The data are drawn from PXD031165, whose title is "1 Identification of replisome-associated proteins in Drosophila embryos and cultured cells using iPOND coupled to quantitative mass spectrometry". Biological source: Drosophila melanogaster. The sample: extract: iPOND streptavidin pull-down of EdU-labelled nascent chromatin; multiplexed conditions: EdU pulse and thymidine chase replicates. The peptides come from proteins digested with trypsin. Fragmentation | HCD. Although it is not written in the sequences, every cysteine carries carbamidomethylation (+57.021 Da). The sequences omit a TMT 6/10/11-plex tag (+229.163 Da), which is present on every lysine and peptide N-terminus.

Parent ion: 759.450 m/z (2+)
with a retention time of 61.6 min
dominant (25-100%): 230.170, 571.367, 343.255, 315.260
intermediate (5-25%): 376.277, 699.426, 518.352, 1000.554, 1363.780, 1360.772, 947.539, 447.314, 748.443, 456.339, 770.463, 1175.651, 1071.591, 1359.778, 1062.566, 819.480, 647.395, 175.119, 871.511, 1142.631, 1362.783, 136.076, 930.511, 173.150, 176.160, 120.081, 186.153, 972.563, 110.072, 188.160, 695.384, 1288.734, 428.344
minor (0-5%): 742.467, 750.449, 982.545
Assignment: LLDQATEAAK
Confidence: near certain, 99%
Close rivals: none
Intensity explained: 80%
Bonds covered: 9 of 9
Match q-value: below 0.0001
Organism: Drosophila melanogaster
Fragment assignments:
y1: 376.277
y2: 447.314
y3: 518.352
y4: 647.395
y5: 748.443
y6: 819.480
y7: 947.539
y8: 1062.566
y9: 1175.651
b1: 343.255
b2: 456.339
b3: 571.367
b4: 699.426
b5: 770.463
b6: 871.511
b7: 1000.554
b8: 1071.591
b9: 1142.631
y7-NH3: 930.511
b7-H2O: 982.545
a1: 315.260
a2: 428.344
a5: 742.467
a7: 972.563
p-H2O²⁺: 750.449
cleaved tag: 230.170